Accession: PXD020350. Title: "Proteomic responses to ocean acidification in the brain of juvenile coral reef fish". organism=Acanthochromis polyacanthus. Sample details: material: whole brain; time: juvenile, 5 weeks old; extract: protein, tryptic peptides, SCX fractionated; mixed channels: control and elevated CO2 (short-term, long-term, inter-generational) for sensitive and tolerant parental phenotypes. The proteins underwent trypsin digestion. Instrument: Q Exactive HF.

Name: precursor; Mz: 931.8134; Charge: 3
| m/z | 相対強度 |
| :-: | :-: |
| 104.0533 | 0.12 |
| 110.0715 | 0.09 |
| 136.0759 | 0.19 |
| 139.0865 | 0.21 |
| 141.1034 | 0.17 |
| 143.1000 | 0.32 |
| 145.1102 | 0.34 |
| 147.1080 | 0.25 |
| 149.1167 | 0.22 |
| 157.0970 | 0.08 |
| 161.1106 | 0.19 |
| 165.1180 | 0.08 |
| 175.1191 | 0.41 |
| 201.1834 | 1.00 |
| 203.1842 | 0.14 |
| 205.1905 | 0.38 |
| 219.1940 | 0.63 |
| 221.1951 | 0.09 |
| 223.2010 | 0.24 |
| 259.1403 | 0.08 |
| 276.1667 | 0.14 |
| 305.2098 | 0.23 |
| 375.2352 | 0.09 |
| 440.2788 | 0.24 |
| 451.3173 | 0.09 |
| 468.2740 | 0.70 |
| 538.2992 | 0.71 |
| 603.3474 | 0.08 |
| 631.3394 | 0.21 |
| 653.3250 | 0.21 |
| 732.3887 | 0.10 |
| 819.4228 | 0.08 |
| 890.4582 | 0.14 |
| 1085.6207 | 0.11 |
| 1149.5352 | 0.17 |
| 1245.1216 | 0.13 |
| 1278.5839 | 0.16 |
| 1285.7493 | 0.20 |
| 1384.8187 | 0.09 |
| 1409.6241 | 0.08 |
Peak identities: {"imm M": 104.05, "imm Y": 136.08, "y_1": 175.12, "y_2-17": 259.14, "y_2": 276.17, "y_3": 375.24, "a_1": 440.28, "b_1": 468.27, "y_4": 538.30, "a_2": 603.35, "b_2": 631.34, "y_5": 653.33, "b_3": 732.39, "b_4": 819.42, "b_5": 890.46, "y_6": 1085.62, "b_8": 1149.54, "b_9": 1278.58, "y_8": 1285.75, "y_9": 1384.82, "b_10": 1409.62}
Suggested sequence: (itraq8)-YYTSASGDEMVSLK(itraq8)DYVTR, probability 99%
PTMs: an iTRAQ 8-plex tag on the N-terminus and an iTRAQ 8-plex tag on K14; Chemical formula: C109[13C]14H193N29[15N]2O40S; Share of listed intensity explained: 47%; Cleavages seen: 15 of 18; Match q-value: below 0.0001; Precursor neutral mass: 2792.418 Da; Residues the ladder does not order: S6-D8, S12-L13